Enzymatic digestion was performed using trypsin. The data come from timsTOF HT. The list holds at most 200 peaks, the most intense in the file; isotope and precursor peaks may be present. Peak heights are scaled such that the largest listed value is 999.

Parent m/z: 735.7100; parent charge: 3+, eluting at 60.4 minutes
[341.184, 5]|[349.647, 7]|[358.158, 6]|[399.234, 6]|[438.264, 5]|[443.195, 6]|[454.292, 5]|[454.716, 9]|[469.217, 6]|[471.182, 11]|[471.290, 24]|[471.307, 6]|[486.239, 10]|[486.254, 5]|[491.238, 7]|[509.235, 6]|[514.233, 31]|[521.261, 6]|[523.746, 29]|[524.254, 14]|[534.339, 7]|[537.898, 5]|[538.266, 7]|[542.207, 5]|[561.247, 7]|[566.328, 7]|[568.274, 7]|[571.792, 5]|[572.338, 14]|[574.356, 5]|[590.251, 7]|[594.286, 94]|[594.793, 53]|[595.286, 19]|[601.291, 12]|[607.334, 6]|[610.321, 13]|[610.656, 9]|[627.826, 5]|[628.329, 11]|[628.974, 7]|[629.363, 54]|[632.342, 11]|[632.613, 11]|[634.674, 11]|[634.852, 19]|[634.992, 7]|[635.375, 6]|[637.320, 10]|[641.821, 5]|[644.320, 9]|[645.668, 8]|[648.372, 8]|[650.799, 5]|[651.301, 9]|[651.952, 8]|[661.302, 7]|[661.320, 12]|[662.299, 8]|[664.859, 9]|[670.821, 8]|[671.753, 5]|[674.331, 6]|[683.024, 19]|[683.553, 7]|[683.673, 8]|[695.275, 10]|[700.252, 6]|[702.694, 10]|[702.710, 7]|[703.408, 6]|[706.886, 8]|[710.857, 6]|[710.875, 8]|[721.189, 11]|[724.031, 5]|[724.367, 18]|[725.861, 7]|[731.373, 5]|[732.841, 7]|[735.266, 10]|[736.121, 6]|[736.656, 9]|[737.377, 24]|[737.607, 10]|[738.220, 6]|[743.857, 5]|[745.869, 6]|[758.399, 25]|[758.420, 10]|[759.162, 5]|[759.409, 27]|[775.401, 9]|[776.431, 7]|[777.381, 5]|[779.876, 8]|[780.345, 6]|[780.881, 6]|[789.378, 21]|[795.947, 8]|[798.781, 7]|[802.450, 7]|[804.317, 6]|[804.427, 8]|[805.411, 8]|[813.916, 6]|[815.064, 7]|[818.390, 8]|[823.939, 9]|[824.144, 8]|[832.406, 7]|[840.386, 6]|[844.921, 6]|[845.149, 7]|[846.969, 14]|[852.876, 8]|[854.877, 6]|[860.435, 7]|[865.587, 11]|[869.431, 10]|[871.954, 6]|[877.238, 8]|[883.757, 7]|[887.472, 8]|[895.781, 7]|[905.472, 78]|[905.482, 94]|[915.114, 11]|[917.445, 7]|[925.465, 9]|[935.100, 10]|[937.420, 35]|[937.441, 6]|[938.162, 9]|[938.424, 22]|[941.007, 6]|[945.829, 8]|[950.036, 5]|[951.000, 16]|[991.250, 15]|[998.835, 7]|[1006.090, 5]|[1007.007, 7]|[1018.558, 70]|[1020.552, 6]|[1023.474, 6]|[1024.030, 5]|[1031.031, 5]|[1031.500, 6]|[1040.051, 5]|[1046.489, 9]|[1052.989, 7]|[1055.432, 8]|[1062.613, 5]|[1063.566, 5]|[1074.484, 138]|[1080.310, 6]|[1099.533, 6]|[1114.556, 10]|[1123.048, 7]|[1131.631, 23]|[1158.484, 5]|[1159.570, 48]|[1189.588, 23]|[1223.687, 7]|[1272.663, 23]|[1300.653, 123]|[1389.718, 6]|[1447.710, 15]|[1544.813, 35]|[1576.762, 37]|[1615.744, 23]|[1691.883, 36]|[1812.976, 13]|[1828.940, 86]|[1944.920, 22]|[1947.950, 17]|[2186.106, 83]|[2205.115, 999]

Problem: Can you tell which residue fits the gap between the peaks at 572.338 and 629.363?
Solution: Subtraction gives 57.025, which matches the residue mass of glycine (G) (57.021).

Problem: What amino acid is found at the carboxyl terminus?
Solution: That is lysine (K).

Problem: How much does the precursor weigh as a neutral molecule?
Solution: Using (m/z − 1.00728) × 3, the mass is 2204.108 Da.

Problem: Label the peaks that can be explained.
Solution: 469.217 b8²⁺, 471.290 y4, 514.233 b5, 561.247 internal HFFE, 566.328 y10²⁺, 572.338 y5, 594.286 b10²⁺, 594.793 b10²⁺ M+1, 629.363 y6, 634.852 y11²⁺, 641.821 b11-H2O²⁺, 661.320 b6, 683.024 y17³⁺, 724.367 b12²⁺, 758.399 y7, 779.876 b13-H2O²⁺, 887.472 y8-H2O, 905.472 y8, 937.420 b8, 938.424 b8 M+1, 1018.558 y9, 1024.030 y17²⁺, 1046.489 a9, 1074.484 b9, 1131.631 y10, 1300.653 b11, 1447.710 b12, 1544.813 y13, 1576.762 b13, 1615.744 b14-H2O, 1691.883 y14, 1828.940 y15, 2205.115 precursor

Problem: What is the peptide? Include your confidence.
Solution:
1. TGFAHFFEHLLFEGTPNIK, very high